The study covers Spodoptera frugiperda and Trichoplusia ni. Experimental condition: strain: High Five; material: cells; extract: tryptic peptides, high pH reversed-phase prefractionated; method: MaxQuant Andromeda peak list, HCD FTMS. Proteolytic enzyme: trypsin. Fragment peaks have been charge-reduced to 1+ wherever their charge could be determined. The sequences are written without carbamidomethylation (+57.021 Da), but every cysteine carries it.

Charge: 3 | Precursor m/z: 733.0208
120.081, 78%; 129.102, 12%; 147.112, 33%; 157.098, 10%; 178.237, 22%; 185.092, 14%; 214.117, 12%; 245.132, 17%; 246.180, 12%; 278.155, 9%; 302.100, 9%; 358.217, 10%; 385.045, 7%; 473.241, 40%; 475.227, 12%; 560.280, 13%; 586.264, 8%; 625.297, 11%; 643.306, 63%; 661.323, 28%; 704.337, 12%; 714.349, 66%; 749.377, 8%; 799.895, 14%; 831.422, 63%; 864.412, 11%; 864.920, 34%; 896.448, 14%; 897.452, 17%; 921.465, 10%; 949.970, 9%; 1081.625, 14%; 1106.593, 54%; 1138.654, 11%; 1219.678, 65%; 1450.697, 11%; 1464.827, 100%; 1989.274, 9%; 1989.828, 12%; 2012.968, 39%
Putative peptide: SPDGLEISYIREFGPEEMK [90%]
Modifications: none
Elemental formula: C97H149N23O33S
Precursor error: -0.1 ppm
Share of listed intensity explained: 29%
Cleavages seen: 6 of 18
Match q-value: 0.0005
Organism: Trichoplusia ni
Precursor neutral mass: 2196.041 Da
Order not shown by the fragments: S1-P2, D3-L5, I7-P15
Fragment assignments: 147.112 is y1, 278.155 is y2, 799.895 is y13^2, 864.412 is y14^2, 2012.968 is y17, 185.092 is b2, 831.422 is b15^2, 129.102 is y1-H2O, 157.098 is a2, 120.081 is imm(F)